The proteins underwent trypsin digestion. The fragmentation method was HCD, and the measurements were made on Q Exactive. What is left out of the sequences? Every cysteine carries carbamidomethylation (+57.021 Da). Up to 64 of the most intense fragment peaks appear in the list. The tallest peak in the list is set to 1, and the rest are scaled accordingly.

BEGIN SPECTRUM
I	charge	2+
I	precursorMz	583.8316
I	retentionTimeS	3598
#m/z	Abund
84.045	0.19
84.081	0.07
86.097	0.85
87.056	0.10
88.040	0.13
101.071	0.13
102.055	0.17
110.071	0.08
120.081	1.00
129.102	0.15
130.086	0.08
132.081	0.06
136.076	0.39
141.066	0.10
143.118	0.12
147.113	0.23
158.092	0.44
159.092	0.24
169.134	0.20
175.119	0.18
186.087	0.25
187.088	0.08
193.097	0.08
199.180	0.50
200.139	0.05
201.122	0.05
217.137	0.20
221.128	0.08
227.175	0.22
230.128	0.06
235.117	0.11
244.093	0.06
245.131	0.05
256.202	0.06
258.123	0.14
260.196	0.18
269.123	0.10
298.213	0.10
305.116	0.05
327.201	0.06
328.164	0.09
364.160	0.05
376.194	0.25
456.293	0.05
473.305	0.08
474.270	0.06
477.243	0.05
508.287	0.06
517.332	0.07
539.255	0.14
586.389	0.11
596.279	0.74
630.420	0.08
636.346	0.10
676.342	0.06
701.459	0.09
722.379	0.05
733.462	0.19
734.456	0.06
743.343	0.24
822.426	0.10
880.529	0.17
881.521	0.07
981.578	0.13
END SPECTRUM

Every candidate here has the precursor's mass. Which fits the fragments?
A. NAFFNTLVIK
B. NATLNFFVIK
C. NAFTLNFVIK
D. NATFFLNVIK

Answer D: NATFFLNVIK.

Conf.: 0.99
Ion assignments: 84.081 = immonium K-NH3 | 86.097 = immonium L/I | 87.056 = a1 | 120.081 = immonium F | 129.102 = y1-H2O | 130.086 = y1-NH3 | 147.113 = y1 | 158.092 = a2 | 186.087 = b2 | 187.088 = b2 isotope | 260.196 = y2 | 269.123 = b3-H2O | 327.201 = int LNV | 473.305 = y4 | 474.270 = int FLNV | 586.389 = y5 | 676.342 = b6-H2O | 733.462 = y6 | 880.529 = y7 | 981.578 = y8